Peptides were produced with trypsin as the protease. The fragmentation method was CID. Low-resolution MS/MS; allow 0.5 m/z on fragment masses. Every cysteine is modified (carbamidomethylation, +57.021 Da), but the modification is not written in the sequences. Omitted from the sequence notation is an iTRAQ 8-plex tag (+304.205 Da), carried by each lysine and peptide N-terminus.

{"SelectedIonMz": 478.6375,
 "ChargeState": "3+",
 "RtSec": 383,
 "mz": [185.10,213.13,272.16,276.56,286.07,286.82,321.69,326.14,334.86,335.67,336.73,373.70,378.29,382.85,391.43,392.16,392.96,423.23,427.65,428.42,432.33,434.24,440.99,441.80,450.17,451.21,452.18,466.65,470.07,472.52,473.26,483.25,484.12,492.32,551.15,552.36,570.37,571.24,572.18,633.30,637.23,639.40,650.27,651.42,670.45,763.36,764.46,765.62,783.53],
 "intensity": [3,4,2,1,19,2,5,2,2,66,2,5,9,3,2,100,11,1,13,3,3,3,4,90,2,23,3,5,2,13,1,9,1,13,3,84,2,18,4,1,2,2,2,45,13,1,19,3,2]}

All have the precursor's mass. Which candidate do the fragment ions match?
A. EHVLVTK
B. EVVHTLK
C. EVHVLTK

The answer is A.

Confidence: 99%
Fragment assignments: 286.07 b2++ | 335.67 b3++ | 382.85 y4++ | 392.16 b4++ | 432.33 y5++ | 441.80 b5++ | 451.21 y1 | 452.18 y1 iso1 | 483.25 b6-H2O++ | 552.36 y2 | 571.24 b2 | 572.18 b2 iso1 | 651.42 y3 | 670.45 b3 | 764.46 y4 | 765.62 y4 iso1 | 783.53 b4